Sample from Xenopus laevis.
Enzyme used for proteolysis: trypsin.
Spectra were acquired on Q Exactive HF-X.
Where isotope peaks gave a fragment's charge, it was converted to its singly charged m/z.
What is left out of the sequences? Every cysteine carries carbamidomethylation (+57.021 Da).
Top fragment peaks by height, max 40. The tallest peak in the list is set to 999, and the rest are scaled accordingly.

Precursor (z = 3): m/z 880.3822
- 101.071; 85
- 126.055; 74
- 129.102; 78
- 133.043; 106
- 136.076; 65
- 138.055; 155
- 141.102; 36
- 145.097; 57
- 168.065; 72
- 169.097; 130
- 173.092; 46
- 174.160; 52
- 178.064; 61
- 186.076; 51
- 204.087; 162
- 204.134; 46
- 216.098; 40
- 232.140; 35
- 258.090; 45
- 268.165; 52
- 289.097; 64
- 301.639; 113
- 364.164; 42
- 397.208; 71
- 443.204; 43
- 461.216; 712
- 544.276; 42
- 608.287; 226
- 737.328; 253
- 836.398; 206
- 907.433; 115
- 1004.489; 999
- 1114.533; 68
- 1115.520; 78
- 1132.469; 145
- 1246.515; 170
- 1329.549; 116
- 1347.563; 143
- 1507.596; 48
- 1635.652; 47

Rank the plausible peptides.
ATGYMLHDDQNTCQPAVEFPCGK - 99%

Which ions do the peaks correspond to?
immonium Q 101.071 | y1-H2O 129.102 | immonium C(cam) 133.043 | immonium Y 136.076 | int. PA-CO 141.102 | a2 145.097 | int. PA 169.097 | b2 173.092 | y2 204.134 | int. NT 216.098 | int. PC 258.090 | int. PAV 268.165 | int. CQ 289.097 | y3 364.164 | int. PAVE 397.208 | y4-H2O 443.204 | y4 461.216 | int. PAVEF 544.276 | y5 608.287 | y6 737.328 | y7 836.398 | y8 907.433 | y9 1004.489 | y10-H2O 1114.533 | y10-NH3 1115.520 | b10 1132.469 | b11 1246.515 | b12-H2O 1329.549 | b12 1347.563 | b13 1507.596 | b14 1635.652

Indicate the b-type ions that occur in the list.
b2, b10, b11, b12, b13 and b14.

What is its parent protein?
Vitamin K-dependent protein C (proc.L, A0A8J0VAB2), residues 168 to 190 (not unique: other genes encoding it, 1).